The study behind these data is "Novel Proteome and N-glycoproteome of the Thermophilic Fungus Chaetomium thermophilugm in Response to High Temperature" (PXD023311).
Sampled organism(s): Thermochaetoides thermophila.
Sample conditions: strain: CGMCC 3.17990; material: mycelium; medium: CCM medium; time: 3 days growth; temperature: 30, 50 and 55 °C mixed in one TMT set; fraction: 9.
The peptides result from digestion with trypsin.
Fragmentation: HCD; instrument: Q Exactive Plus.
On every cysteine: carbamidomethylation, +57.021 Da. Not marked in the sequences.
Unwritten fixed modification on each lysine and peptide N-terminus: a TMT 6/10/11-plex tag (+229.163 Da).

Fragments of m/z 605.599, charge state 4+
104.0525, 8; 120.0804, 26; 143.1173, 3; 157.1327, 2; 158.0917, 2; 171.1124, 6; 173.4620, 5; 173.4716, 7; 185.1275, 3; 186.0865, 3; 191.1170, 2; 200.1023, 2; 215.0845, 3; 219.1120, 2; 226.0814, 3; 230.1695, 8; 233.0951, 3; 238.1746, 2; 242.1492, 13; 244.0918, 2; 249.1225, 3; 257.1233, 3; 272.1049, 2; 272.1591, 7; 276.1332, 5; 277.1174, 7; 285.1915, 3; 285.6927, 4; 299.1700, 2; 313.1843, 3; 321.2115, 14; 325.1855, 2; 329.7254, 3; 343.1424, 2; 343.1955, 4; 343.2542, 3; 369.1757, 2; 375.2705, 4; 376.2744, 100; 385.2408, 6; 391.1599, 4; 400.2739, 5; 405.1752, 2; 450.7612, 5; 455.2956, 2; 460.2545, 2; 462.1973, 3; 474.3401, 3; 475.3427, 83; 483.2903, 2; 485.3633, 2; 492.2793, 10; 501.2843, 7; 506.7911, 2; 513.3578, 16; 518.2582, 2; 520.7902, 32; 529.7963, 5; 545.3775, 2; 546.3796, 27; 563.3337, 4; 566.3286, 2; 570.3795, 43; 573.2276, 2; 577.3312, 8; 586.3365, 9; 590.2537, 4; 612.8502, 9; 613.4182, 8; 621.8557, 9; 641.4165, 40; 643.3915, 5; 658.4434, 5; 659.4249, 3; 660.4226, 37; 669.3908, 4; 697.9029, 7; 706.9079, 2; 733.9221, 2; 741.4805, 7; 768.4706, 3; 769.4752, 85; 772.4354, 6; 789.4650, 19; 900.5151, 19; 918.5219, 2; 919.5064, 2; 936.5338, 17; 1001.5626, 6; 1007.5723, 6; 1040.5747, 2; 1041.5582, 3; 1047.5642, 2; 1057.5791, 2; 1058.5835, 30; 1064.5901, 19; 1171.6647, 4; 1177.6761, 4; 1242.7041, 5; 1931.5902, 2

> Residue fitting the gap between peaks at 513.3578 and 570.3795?
gap=57.0217; residue=glycine (G); residue mass=57.0215

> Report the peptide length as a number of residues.
Number of residues: 20.

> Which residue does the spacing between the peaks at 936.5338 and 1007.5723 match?
The gap equals 71.0385 and corresponds to alanine (A), which has a residue mass of 71.0371.

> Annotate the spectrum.
376.2744  y1 +K
475.3427  y2 +V
238.1746  y2²⁺
546.3796  y3 +A
660.4226  y4 +N
789.4650  y5 +E
936.5338  y6 +F
1007.5723  y7 +A
1064.5901  y8 +G
1177.6761  y9 +L
343.2542  b1 +I
400.2739  b2 +G
513.3578  b3 +I
570.3795  b4 +G
641.4165  b5 +A
769.4752  b6 +Q
900.5151  b7 +M
1001.5626  b8 +T
1058.5835  b9 +G
1171.6647  b10 +L
1242.7041  b11 +A
643.3915  y4-NH3
772.4354  y5-NH3
918.5219  y6-H2O
919.5064  y6-NH3
460.2545  y6-NH3²⁺
1047.5642  y8-NH3
1040.5747  b9-H2O
1041.5582  b9-NH3
485.3633  a3
613.4182  a5
741.4805  a6
143.1173  int GI-CO
157.1327  int LA-CO
158.0917  int NA-CO
171.1124  int GI
185.1275  int LA
186.0865  int NA
191.1170  int AF-CO
200.1023  int AQ
215.0845  int MT-H2O
219.1120  int AF
226.0814  int EN-H2O
233.0951  int MT
242.1492  int IGA
244.0918  int EN
249.1225  int FE-CO
257.1233  int GAQ
272.1591  int TGL
276.1332  int GAF
277.1174  int FE
299.1700  int GIGA
313.1843  int ALGA
343.1955  int TGLA
391.1599  int FEN
405.1752  int GAFE
462.1973  int AFEN
104.0525  imm M
120.0804  imm F
230.1695  cleaved tag

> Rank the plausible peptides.
IGIGAQMTGLALGAFENAVK 99%